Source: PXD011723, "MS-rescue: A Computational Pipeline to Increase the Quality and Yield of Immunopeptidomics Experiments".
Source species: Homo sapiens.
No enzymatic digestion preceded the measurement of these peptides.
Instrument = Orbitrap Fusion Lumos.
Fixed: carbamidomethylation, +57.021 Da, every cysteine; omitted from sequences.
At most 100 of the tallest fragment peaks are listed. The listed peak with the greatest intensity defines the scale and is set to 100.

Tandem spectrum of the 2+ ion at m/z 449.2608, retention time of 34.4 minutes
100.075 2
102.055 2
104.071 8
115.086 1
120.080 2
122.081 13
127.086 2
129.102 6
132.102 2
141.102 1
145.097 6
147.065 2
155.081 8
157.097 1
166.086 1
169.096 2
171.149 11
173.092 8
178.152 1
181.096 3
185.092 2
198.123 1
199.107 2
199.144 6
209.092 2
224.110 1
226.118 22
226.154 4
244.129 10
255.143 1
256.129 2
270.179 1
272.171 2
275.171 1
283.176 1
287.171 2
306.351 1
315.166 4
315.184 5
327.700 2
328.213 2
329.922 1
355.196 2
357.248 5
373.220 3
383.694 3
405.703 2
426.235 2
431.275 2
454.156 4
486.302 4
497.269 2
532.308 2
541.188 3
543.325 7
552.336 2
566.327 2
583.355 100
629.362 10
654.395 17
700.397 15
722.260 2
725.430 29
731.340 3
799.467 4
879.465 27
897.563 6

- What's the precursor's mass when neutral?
  896.507 Da, i.e. (m/z − 1.00728) × 2.

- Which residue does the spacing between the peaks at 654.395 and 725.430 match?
  The gap amounts to 71.035; the matching residue is alanine (A) at residue mass 71.037.

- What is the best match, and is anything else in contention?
  ATAAPLTPR
Conf.: near certain
Runners-up: -

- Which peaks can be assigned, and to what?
  272.171 = y2; 373.220 = y3; 486.302 = y4; 583.355 = y5; 654.395 = y6; 327.700 = y6++; 725.430 = y7; 173.092 = b2; 244.129 = b3; 315.166 = b4; 255.143 = y2-NH3; 566.327 = y5-NH3; 283.176 = y5-H2O++; 155.081 = b2-H2O; 226.118 = b3-H2O; 145.097 = a2; 287.171 = a4; 141.102 = internal AP-CO; 169.096 = internal AP; 181.096 = internal TP-H2O; 199.107 = internal TP

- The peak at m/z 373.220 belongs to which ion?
  What appears at m/z 373.220 is y3, namely the last 3 residues (TPR), charge 1+.

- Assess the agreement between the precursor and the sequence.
  Calculated m/z 449.2613 implies an error of -1.0 ppm.